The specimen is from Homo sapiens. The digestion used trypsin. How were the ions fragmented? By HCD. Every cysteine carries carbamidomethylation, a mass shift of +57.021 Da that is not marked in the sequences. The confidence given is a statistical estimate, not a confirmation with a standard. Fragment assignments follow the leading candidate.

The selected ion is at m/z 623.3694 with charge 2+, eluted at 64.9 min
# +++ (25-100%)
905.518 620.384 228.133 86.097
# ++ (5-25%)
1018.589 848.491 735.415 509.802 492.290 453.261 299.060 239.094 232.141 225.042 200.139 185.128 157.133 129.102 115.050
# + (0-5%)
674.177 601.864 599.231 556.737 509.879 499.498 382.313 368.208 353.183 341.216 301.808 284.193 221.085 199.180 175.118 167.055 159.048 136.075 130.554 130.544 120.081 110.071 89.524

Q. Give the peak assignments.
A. 86.097 (Imm-L/I); 115.050 (b1); 120.081 (Imm-F); 175.118 (y1); 200.139 (a2); 228.133 (b2); 232.141 (y2); 284.193 (int LLG); 341.216 (b3); 368.208 (y6++); 453.261 (y8++); 492.290 (y4); 509.802 (y9++); 620.384 (y5); 735.415 (y6); 848.491 (y7); 905.518 (y8); 1018.589 (y9)

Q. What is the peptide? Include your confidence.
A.
1. [Carbamyl]-ALLGLDKFLGR - 0.99

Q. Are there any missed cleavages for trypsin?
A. The sequence shows 1: after K7.